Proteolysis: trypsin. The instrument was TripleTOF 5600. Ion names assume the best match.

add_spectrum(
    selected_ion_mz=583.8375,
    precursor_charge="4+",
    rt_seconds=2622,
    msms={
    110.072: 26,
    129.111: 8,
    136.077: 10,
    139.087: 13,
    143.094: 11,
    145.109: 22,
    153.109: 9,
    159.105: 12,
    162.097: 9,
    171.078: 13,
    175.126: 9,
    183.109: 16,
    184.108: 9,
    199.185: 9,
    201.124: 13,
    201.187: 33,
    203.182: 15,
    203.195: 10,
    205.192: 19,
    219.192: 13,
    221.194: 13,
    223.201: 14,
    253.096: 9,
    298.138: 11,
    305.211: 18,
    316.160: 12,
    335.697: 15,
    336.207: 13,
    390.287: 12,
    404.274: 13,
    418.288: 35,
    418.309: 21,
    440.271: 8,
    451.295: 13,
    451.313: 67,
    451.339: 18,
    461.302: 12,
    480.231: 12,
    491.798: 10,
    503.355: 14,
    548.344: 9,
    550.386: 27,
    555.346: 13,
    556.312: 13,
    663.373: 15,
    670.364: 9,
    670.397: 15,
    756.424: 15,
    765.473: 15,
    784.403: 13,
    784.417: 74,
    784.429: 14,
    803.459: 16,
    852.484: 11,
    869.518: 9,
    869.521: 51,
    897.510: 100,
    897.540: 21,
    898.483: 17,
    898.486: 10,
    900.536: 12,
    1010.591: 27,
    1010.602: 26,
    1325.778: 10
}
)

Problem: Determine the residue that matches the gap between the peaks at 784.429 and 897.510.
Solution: Measured gap 113.081 versus residue mass 113.084: a match to leucine or isoleucine (L/I).

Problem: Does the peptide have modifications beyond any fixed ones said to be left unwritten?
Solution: Yes, list an iTRAQ 8-plex tag on the N-terminus and an iTRAQ 8-plex tag on K15.

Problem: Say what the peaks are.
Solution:
* 110.072 = immonium H
* 305.211 = tag ion
* 335.697 = b3++
* 451.313 = y1
* 550.386 = y2
* 555.346 = b2
* 663.373 = b9++
* 756.424 = a4
* 765.473 = y4
* 784.429 = b4
* 869.518 = a5
* 897.510 = b5
* 1010.591 = b6

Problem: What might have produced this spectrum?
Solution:
#1 (itraq8)-LHDNLIISDLENTVK(itraq8) 99%

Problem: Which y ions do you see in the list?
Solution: y1, y2 and y4.